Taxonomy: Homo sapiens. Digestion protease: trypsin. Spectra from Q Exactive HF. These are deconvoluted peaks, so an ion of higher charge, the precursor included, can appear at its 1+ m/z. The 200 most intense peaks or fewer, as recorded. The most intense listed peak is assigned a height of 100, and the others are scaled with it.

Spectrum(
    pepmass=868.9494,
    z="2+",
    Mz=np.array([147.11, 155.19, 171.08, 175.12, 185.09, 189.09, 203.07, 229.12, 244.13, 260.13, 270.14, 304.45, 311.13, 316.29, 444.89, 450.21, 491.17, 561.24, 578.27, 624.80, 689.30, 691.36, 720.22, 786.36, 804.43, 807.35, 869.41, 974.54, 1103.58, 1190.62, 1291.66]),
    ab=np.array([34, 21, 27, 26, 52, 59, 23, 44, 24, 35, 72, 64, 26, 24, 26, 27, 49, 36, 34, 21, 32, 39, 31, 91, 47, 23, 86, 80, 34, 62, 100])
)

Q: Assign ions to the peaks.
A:
y1 +K: 147.11
y4 +DTS: 450.21
y5 +Q: 578.27
y6 +L: 691.36
y7 +L: 804.43
y9 +GL: 974.54
y10 +E: 1103.58
y11 +S: 1190.62
y12 +T: 1291.66
b2 +TS: 189.09
y5-17: 561.24
b2-18: 171.08
b3-18: 270.14

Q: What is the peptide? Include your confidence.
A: TSVSATSEGLLLQDTSK
Match confidence: firm, 99%
Also possible: -